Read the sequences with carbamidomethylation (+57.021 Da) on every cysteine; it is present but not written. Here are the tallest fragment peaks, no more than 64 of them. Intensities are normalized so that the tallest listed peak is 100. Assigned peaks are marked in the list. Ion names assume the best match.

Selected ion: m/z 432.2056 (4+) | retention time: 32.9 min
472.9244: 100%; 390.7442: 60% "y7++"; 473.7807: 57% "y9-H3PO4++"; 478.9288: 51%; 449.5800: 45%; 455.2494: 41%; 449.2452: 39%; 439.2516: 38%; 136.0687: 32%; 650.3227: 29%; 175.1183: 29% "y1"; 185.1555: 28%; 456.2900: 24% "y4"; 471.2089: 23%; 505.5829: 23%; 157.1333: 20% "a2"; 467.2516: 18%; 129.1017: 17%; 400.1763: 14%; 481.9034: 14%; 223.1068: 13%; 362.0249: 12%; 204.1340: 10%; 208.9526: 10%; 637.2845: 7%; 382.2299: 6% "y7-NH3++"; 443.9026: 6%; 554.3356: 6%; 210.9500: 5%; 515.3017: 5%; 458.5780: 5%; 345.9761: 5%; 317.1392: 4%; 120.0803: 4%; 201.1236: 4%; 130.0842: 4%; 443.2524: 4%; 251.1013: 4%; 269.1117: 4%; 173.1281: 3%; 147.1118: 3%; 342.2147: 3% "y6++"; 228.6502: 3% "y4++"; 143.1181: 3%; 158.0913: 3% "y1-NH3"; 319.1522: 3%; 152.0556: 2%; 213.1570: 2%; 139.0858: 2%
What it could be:
* LACRT[+79.9663]PS[+79.9663]PARPALR | 90%
Mods: phosphorylation on T5 and phosphorylation on S7
Formula: C66H118N24O24P2S
Calculated monoisotopic mass: 1724.7947 Da
Precursor mass error: -0.8 ppm
Intensity explained: 24%
Bonds covered: 4 of 13
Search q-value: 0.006
Source protein: DNA replication factor Cdt1 (CDT1, Q9H211)
Taxon: Homo sapiens
Precursor neutral mass: 1724.793 Da
Order taken from the database: L1-S7, A9-R10, P11-L13

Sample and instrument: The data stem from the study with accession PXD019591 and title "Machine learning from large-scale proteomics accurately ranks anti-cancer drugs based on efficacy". Taxon: Homo sapiens. The protease here was trypsin. The experiment used Q Exactive Plus as its mass spectrometer.